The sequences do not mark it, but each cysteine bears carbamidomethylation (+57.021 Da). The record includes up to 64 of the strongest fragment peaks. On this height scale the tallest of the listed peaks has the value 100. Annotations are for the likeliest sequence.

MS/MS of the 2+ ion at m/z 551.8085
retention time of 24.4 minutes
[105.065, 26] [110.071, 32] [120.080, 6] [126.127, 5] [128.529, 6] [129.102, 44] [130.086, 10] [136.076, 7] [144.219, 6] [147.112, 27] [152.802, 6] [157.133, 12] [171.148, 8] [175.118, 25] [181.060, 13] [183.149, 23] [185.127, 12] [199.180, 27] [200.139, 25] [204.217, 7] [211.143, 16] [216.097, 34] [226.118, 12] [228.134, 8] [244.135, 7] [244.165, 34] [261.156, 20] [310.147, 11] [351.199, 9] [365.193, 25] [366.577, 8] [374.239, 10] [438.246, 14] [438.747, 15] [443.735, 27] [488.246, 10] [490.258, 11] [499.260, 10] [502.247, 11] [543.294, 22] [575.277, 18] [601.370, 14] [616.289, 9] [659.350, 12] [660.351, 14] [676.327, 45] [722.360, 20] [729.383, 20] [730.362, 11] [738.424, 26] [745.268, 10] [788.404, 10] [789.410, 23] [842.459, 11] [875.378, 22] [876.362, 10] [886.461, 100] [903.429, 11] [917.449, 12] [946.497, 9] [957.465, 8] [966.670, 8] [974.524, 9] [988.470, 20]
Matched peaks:
mz,ion
110.071,Imm-H
129.102,y1-H2O
130.086,y1-NH3
147.112,y1
200.139,a2
228.134,b2
244.165,y4^2+
261.156,y2
365.193,b3
374.239,y3
438.246,y7^2+
438.747,y7^2+ M+1
502.247,b4
543.294,prec-NH3^2+
601.370,y5
616.289,b5
729.383,b6
738.424,y6
842.459,b7
Assignment: NLHHNLLNK
Match confidence: near certain
Molecular formula: C48H79N17O13
Share of listed intensity explained: 34%
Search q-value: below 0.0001
Protein match: ATP-binding cassette sub-family C member 9 (ABCC9, O60706)
Position in protein: 1067-1075
Species: Homo sapiens
Precursor neutral mass: 1101.602 Da
Order taken from the database: N1-L2

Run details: The sample comes from Homo sapiens. Sample details: material: retinal pigment epithelium, organelle-enriched fraction; clinical group: early AMD (Minnesota Grading System stage 2). Digest: trypsin. Note that the instrument was Orbitrap Fusion Lumos.